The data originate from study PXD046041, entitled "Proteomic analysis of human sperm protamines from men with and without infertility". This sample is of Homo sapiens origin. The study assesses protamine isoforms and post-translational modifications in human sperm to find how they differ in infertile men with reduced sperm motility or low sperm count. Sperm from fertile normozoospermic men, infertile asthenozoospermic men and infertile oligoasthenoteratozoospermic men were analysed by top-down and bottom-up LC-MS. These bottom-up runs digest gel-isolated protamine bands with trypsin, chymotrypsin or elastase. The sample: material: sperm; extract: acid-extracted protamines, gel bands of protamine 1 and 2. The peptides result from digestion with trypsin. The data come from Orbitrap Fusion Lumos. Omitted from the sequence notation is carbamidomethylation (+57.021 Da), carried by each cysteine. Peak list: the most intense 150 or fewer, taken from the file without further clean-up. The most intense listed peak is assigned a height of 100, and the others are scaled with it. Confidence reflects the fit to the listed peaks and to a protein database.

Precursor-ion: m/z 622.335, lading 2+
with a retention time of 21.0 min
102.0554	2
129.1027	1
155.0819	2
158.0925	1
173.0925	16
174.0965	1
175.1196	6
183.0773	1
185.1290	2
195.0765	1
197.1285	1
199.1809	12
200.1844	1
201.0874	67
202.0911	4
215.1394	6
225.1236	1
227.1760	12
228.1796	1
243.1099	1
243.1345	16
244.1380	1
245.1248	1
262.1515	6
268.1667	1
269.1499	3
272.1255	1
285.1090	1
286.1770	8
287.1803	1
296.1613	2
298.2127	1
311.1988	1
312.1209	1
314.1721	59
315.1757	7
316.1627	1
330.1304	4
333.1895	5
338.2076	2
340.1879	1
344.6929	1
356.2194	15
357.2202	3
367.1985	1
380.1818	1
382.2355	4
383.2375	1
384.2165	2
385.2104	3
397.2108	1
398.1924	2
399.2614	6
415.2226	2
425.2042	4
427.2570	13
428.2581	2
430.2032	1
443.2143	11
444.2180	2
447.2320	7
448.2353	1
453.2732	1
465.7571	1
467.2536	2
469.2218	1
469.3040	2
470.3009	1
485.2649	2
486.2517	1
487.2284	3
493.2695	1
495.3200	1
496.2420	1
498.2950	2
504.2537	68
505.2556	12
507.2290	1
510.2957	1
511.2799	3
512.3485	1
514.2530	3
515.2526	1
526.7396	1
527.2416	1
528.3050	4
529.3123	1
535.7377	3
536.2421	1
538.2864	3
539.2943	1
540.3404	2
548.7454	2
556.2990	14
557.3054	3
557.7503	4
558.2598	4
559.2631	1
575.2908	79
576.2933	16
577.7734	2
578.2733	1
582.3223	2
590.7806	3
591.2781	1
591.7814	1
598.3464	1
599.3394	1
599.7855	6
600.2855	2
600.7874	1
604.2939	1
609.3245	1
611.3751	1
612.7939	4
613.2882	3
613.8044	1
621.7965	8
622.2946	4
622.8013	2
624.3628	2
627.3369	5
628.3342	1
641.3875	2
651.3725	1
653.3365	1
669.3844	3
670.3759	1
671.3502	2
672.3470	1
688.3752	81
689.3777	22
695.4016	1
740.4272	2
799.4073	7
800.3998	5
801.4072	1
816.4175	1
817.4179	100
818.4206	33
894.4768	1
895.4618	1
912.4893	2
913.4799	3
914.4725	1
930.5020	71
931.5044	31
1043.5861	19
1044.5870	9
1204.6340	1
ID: AEILELAGNASR
Confidence: almost certain, 99%
Alternative assignments: -
Modified residues: none
Monoisotopic mass: 1242.6568 Da
Share of listed intensity explained: 85%
Bonds covered: 10 of 11
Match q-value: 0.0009
Protein's organism: Homo sapiens
Neutral mass: 1242.655 Da
Residues the ladder does not order: A1-E2
Peaks accounted for: 102.0554: E immonium; 158.0925: y1-NH3; 173.0925: a2; 174.0965: a2 13C; 175.1196: y1; 183.0773: b2-H2O; 185.1290: int LA; 199.1809: int IL-CO; 200.1844: int IL-CO 13C; 201.0874: b2; 202.0911: b2 13C; 215.1394: int EI-CO; 225.1236: int EI-H2O; 227.1760: int IL; 228.1796: int IL 13C; 243.1099: int AGN; 243.1345: int EI; 244.1380: int EI 13C; 245.1248: y2-NH3; 262.1515: y2; 286.1770: a3; 287.1803: a3 13C; 296.1613: b3-H2O; 314.1721: b3; 315.1757: y3-H2O; 316.1627: y3-NH3; 333.1895: y3; 338.2076: int EIL-H2O; 344.6929: y7²⁺; 356.2194: int EIL; 357.2202: int EIL 13C; 399.2614: a4; 427.2570: b4; 428.2581: b4 13C; 430.2032: y4-NH3; 447.2320: y4; 448.2353: y4 13C; 465.7571: y9²⁺; 469.3040: int ILEL; 485.2649: int EILE; 487.2284: y5-NH3; 504.2537: y5; 505.2556: y5 13C; 528.3050: a5; 529.3123: a5 13C; 538.2864: b5-H2O; 539.2943: b5-H2O 13C; 556.2990: b5; 557.3054: b5 13C; 558.2598: y6-NH3; 559.2631: y6-NH3 13C; 575.2908: y6; 576.2933: y6 13C; 641.3875: a6; 651.3725: b6-H2O; 669.3844: b6; 671.3502: y7-NH3; 688.3752: y7; 689.3777: y7 13C; 740.4272: b7; 799.4073: y8-H2O; 817.4179: y8; 818.4206: y8 13C; 912.4893: y9-H2O; 913.4799: y9-NH3; 930.5020: y9; 931.5044: y9 13C; 1043.5861: y10; 1044.5870: y10 13C